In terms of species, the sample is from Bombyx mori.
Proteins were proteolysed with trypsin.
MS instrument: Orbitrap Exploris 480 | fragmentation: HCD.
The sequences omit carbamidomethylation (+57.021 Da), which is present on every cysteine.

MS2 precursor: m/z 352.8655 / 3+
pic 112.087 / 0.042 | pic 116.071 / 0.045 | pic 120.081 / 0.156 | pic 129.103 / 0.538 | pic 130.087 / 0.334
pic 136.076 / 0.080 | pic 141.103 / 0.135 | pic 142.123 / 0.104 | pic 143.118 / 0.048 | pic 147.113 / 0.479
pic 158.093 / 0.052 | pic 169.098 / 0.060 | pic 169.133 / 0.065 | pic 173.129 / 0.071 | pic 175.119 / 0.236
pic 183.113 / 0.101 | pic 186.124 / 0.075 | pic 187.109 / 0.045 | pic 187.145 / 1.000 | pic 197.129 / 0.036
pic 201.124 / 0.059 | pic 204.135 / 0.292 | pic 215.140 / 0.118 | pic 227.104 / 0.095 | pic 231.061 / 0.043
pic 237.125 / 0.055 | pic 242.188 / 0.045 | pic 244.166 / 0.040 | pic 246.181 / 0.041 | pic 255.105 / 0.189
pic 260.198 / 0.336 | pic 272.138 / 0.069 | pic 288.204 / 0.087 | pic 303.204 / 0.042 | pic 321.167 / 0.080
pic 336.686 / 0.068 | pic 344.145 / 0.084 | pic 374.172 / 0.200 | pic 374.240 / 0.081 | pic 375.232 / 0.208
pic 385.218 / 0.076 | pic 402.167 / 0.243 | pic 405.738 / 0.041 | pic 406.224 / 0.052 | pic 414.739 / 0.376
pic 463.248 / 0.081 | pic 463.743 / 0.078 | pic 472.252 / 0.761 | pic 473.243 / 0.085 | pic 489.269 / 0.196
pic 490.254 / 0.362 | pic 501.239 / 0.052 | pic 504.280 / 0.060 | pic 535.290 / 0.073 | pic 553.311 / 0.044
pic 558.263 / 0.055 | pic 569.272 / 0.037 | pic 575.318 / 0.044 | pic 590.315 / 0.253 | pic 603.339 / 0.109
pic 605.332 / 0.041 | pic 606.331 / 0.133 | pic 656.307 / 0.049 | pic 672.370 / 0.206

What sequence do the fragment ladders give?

With m/z 352.8655 and charge 3+, the precursor has a neutral mass of 1055.575 Da.

Starting from water plus a proton (19.018), the y series reads from the C-terminus:
y1 175.119: +156.101 = R
y2 288.204: +113.085 = L/I
y3 375.232: +87.028 = S
y4 504.280: +129.048 = E
y5 575.318: +71.038 = A
y6 672.370: +97.052 = P
Remainder from the last y ion to MH+: 384.21 = residues not identified by this step

b ions in order from the N-terminus, measured from a proton (1.007):
b? 385.218: +384.211 = residues not identified by this step
b? 553.311: +168.093 = a gap (could be A + P, in either order)

The steps fix (384.211 Da)PAESLR, where a mass stands for residues that they leave open. Read L as L or I.

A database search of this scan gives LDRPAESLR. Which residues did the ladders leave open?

- LDR: calculated 384.212, observed 384.211
Its calculated mass is 1055.572 Da, and the precursor gives 1055.575.

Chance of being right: 99%
Peaks accounted for: 472.252 (y8++), 414.739 (y7++), 175.119 (y1+), 375.232 (y3+), 672.370 (y6+), 288.204 (y2+), 463.248 (y8-H2O++), 463.743 (y8-NH3++), 385.218 (b3+), 336.686 (y6++), 504.280 (y4+), 201.124 (a2+), 158.093 (y1-NH3+), 406.224 (y7-NH3++), 575.318 (y5+), 553.311 (b5+), 112.087 (Imm-R-NH3), 405.738 (y7-H2O++)